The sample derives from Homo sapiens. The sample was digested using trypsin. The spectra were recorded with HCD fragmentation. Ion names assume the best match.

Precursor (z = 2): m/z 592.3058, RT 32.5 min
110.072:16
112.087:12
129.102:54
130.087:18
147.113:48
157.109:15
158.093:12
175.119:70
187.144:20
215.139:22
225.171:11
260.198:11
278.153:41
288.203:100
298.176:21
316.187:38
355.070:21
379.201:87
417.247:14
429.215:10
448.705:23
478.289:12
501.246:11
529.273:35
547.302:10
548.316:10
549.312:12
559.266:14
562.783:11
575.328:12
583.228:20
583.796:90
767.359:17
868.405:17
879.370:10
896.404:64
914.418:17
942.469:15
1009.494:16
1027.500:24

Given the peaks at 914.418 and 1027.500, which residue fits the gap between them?
The two peaks differ by 113.082; this matches leucine or isoleucine (L/I), residue mass 113.084.

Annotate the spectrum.
175.119 -> y1 +R, 288.203 -> y2 +L, 417.247 -> y3 +E, 914.418 -> y7, 1027.500 -> y8 +L, 478.289 -> b4, 767.359 -> b6 +C[Carbamidomethyl]E, 896.404 -> b7 +E, 448.705 -> b7++, 1009.494 -> b8 +L, 157.109 -> y1-H2O, 158.093 -> y1-NH3, 879.370 -> b7-NH3, 868.405 -> a7, 583.796 -> p-NH3++, 110.072 -> immonium H, 112.087 -> immonium R-NH3

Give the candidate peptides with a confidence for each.
RLAHC[Carbamidomethyl]EELR 99%